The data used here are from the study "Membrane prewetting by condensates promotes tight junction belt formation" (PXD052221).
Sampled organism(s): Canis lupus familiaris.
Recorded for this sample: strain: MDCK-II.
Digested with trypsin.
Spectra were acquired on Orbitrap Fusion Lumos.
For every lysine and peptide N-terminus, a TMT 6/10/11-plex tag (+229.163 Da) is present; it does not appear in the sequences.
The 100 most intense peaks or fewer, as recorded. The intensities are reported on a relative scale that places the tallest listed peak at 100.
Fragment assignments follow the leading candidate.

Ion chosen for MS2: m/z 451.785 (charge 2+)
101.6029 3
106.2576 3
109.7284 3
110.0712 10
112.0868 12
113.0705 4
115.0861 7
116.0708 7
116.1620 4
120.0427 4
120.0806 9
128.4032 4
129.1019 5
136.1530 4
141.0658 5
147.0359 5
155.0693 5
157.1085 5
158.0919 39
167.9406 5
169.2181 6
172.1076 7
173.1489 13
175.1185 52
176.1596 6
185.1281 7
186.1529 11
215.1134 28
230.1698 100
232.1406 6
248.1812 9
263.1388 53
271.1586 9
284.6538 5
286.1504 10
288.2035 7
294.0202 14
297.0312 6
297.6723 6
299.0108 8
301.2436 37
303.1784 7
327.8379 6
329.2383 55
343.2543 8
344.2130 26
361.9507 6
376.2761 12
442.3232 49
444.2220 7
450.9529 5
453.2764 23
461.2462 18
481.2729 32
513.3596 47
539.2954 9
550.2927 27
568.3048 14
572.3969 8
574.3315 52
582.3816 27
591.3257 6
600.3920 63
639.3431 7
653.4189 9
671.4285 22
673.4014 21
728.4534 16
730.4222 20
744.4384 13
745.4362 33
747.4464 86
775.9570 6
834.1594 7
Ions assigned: 230.17 is cleaved tag, 600.39 is b4, 329.24 is b1, 574.33 is y6, 175.12 is y1, 442.32 is b2, 513.36 is b3, 158.09 is y1-NH3, 301.24 is a1, 215.11 is y2-NH3, 582.38 is b4-H2O, 671.43 is b5, 461.25 is y5, 728.45 is b6, 112.09 is R-NH3 immonium, 286.15 is y3-NH3, 653.42 is b5-H2O, 572.40 is a4, 303.18 is y3, 444.22 is y5-NH3, 185.13 is internal-LA, 232.14 is y2, 157.11 is y1-H2O
Suggested sequence: VLASAGR
Estimated confidence: near certain, 99%
Chemical formula: C36[13C]4H72N11[15N]O11; Explained intensity: 52%; Backbone bonds with an ion: 6 of 6; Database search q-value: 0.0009